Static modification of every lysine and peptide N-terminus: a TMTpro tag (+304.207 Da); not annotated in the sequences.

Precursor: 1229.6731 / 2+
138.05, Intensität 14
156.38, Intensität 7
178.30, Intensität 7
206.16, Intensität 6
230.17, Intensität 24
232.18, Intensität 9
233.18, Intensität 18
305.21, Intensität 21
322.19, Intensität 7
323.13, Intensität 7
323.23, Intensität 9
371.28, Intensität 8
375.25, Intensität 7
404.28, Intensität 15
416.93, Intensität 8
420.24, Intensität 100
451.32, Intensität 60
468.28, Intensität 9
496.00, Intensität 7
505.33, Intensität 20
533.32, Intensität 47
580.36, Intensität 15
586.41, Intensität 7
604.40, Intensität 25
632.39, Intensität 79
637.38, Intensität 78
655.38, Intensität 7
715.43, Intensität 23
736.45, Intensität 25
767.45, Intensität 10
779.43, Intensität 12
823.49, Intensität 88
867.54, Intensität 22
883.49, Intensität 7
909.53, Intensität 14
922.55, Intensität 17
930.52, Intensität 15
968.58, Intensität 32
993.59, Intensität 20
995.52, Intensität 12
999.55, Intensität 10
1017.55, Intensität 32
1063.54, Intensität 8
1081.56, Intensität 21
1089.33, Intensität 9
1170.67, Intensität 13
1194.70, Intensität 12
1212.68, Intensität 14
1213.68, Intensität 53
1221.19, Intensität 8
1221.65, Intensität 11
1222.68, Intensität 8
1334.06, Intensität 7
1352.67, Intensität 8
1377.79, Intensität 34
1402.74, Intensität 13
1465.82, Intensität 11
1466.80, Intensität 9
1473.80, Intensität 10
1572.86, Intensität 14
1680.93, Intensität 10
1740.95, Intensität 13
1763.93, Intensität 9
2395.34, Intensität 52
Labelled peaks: 451.32: y1 +K; 580.36: y2 +E; 637.38: y3 +G; 736.45: y4 +V; 823.49: y5 +S; 922.55: y6 +V; 993.59: y7 +A; 1377.79: y11; 420.24: b1 +D; 533.32: b2 +I; 632.39: b3 +V; 779.43: b4 +M(ox); 1081.56: b7 +SQS; 1352.67: b10 +PSS; 715.43: b4-CH4SO; 930.52: b6-CH4SO; 1017.55: b7-CH4SO; 1063.54: b7-H2O; 505.33: a2; 604.40: a3; 305.21: whole tag
Rank 1: DIVM(ox)SQSPSSLAVSVGEK - very high
PTMs: oxidation on M4
Formula: C93[13C]14H182N22[15N]4O36S
Monoisotopic mass: 2457.3282 Da
Mass error: +1.4 ppm
Cleavages seen: 13 of 17
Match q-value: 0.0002

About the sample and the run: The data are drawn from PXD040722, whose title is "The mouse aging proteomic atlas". The specimen is from Mus musculus. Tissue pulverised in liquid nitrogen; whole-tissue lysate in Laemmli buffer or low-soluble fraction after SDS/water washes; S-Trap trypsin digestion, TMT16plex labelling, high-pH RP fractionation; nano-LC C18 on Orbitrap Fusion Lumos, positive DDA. Conditions of this sample: strain: C57BL/6J; genotype: wild type; mixed in run: ages 6, 15, 24 and 30 months. Proteins were proteolysed with trypsin. Analysis was carried out on Orbitrap Fusion Lumos.